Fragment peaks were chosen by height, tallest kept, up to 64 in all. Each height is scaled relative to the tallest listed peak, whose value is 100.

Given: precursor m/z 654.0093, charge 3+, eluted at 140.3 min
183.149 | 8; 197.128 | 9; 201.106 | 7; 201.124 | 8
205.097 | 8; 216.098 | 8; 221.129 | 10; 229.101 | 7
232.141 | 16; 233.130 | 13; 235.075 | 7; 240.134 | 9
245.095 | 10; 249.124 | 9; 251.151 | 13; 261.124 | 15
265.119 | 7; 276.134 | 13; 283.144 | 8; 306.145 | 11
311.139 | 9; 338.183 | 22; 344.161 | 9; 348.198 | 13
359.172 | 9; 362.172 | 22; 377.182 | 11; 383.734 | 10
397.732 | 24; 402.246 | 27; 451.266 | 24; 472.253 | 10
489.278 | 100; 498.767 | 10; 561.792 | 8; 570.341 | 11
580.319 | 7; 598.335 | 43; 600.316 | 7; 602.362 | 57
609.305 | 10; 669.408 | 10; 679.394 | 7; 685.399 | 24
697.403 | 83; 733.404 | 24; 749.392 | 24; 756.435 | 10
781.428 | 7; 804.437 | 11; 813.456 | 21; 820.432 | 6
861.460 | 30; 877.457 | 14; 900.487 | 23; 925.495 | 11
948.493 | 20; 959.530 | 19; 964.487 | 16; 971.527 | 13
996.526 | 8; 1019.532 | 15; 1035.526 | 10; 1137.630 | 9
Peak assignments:
232.141 → y2
402.246 → y4
489.278 → y5
602.362 → y6
749.392 → y7
820.432 → y8
877.457 → y9
964.487 → y10
1035.526 → y11
201.124 → b2
338.183 → b3
451.266 → b4
598.335 → b5
697.403 → b6
397.732 → b7(2+)
925.495 → b8
996.526 → b9
498.767 → b9(2+)
472.253 → y5-NH3
685.399 → y7-CH4SO
756.435 → y8-CH4SO
813.456 → y9-CH4SO
900.487 → y10-CH4SO
971.527 → y11-CH4SO
580.319 → b5-H2O
679.394 → b6-H2O
561.792 → b11-H2O(2+)
570.341 → a5
669.408 → a6
197.128 → internal-VP
201.106 → internal-PM-CO
216.098 → internal-ASG
229.101 → internal-PM
251.151 → internal-HL
Candidate sequences:
1) VTHLFVPMASGAM[Oxidation]ISGIGR - 0.90
2) VTHLFVPM[Oxidation]ASGAMISGIGR - 0.05
Mods: oxidation on M13; Precursor mass error: -0.5 ppm; Intensity explained: 65%; Bond coverage: 15 of 18; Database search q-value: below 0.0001; Species: Chlorobaculum tepidum; Residues whose order the peaks leave open: V1-T2, G16-I17, G18-R19

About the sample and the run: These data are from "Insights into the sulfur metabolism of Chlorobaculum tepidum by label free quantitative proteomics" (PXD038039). Material from Chlorobaculum tepidum TLS was analysed. Experimental condition: material: whole cell lysate; time: 20 hours post incubation. Digestion was done with trypsin. The method of fragmentation was HCD.